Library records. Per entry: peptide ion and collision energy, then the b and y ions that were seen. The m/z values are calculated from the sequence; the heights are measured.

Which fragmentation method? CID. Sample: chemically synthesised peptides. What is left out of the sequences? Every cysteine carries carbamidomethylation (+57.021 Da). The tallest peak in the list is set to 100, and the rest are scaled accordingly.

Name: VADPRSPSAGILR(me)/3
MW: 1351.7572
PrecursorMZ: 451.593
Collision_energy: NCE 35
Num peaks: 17
171.1128 9 b2
189.1346 1 y1
286.1397 11 b3
302.2187 3 y2
364.2267 1 y7 2+
383.1925 2 b4
405.7089 3 b8 2+
407.7427 1 y8 2+
415.3027 2 y3
441.2274 3 b9 2+
472.3242 4 y4
526.2802 2 b11 2+
534.3196 100 y10 2+
543.3613 2 y5
582.8222 3 b12 2+
591.8331 68 y11 2+
627.3517 20 y12 2+

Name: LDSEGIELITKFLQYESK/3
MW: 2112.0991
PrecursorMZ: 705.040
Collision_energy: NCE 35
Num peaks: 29
229.1183 13 b2
316.1503 3 b3
445.1929 4 b4
457.7346 1 y7 2+
502.2144 3 b5
521.7820 1 y8 2+
526.2507 1 y4
572.3058 3 y9 2+
600.3295 2 b11 2+
615.2985 12 b6
628.8479 14 y10 2+
654.3093 3 y5
673.8638 6 b12 2+
730.4058 2 b13 2+
744.3410 4 b7
749.9112 23 y12 2+
767.3934 3 y6
806.4532 25 y13 2+
834.9640 77 y14 2+
857.4251 3 b8
875.9667 3 b15 2+
899.4853 33 y15 2+
914.4618 4 y7
940.4880 4 b16 2+
943.0013 100 y16 2+
970.5092 2 b9
984.0040 3 b17 2+
1000.5148 56 y17 2+
1143.6045 2 y9

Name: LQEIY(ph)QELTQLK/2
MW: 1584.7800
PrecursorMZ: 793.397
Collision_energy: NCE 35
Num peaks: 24
242.1499 14 b2
260.1969 6 y2
371.1925 28 b3
388.2554 8 y3
430.2478 1 y7 2+
484.2766 12 b4
489.3031 41 y4
551.7626 2 y8 2+
602.3872 20 y5
608.3047 4 y9 2+
672.8260 7 y10 2+
727.3062 21 b5
731.4298 18 y6
736.8553 10 y11 2+
855.3648 6 b6
859.4883 27 y7
984.4074 11 b7
1097.4915 22 b8
1102.5181 89 y8
1198.5392 9 b9
1215.6021 51 y9
1326.5978 100 b10
1344.6447 23 y10
1439.6818 14 b11

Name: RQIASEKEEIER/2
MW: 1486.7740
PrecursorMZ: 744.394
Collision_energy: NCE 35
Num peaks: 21
402.2165 12 y6 2+
417.2456 31 y3
469.2881 6 b4
471.7538 12 b8 2+
546.2882 56 y4
556.3202 38 b5
592.8171 19 b10 2+
602.3144 19 y10 2+
657.3384 19 b11 2+
666.3437 19 y11 2+
675.3308 44 y5
685.3628 100 b6
803.4258 25 y6
942.5003 62 b8
1019.5004 31 y8
1071.5430 38 b9
1090.5375 6 y9
1184.6270 12 b10
1203.6216 31 y10
1313.6696 75 b11
1331.6802 38 y11

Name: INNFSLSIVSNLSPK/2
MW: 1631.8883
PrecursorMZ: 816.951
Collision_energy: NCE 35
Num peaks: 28
244.1656 7 y2
331.1976 14 y3
342.1772 3 b3
429.2582 3 y8 2+
444.2816 8 y4
489.2456 7 b4
558.3246 26 y5
572.8323 2 y11 2+
576.2776 13 b5
645.3566 50 y6
646.3665 7 y12 2+
689.3617 15 b6
703.3879 12 y13 2+
744.4250 100 y7
760.4094 11 y14 2+
776.3937 8 b7
857.5091 37 y8
889.4778 22 b8
944.5411 71 y9
988.5462 10 b9
1057.6252 43 y10
1075.5782 8 b10
1144.6572 52 y11
1189.6212 3 b11
1291.7256 15 y12
1302.7052 19 b12
1389.7373 19 b13
1405.7686 10 y13

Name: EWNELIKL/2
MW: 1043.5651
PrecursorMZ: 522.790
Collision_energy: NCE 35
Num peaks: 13
243.6861 12 y4 2+
260.1969 100 y2
316.1292 2 b2
365.2289 1 y6 2+
373.2809 18 y3
457.2425 16 b7 2+
458.2686 12 y7 2+
486.3650 23 y4
615.4076 5 y5
672.2988 3 b5
729.4505 13 y6
785.3828 21 b6
913.4778 6 b7

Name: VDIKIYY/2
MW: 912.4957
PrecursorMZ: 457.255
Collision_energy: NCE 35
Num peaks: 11
182.0812 42 y1
215.1026 41 b2
328.1867 6 b3
345.1445 12 y2
350.2074 2 y5 2+
366.7182 6 b6 2+
569.3657 11 b5
586.3235 29 y4
699.4076 100 y5
732.4291 88 b6
814.4345 28 y6

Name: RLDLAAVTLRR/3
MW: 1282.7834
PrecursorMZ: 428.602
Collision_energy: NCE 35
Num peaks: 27
175.1190 44 y1
222.6557 4 y3 2+
270.1924 5 b2
273.1795 16 y4 2+
285.1739 2 b5 2+
320.6925 2 b6 2+
322.7137 16 y5 2+
331.2201 6 y2
358.2323 9 y6 2+
370.2267 1 b7 2+
385.2194 62 b3
393.7509 5 y7 2+
420.7505 9 b8 2+
444.3041 12 y3
450.2929 98 y8 2+
498.3035 20 b4
507.8064 28 y9 2+
545.3518 32 y4
555.3431 100 b10 2+
564.3484 64 y10 2+
569.3406 41 b5
640.3777 69 b6
644.4202 5 y5
715.4573 2 y6
739.4461 17 b7
840.4938 5 b8
953.5778 4 b9

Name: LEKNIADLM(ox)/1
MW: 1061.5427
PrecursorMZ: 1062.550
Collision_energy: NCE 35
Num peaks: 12
371.2289 2 b3
394.1642 1 y3
465.2014 3 y4
485.2718 7 b4
578.2854 5 y5
598.3559 23 b5
669.3930 23 b6
692.3284 6 y6
784.4199 73 b7
820.4233 23 y7
897.5040 100 b8
949.4659 2 y8

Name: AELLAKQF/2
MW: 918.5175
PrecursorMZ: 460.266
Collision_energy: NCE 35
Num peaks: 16
166.0863 47 y1
201.0870 62 b2
294.1448 29 y2
313.6972 4 b6 2+
314.1711 58 b3
360.2262 27 y6 2+
377.7265 35 b7 2+
422.2398 36 y3
424.7475 5 y7 2+
427.2551 52 b4
493.2769 96 y4
498.2922 38 b5
606.3610 78 y5
626.3872 33 b6
719.4450 100 y6
754.4457 100 b7

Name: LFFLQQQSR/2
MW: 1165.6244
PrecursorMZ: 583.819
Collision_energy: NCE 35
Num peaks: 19
175.1190 2 y1
261.1598 38 b2
262.1510 19 y2
323.6670 3 y5 2+
380.2090 2 y6 2+
390.2096 20 y3
408.2282 41 b3
453.7432 78 y7 2+
518.2681 55 y4
521.3123 18 b4
527.2775 17 y8 2+
646.3267 83 y5
649.3708 17 b5
759.4108 57 y6
777.4294 10 b6
905.4880 12 b7
906.4792 100 y7
992.5200 6 b8
1053.5476 2 y8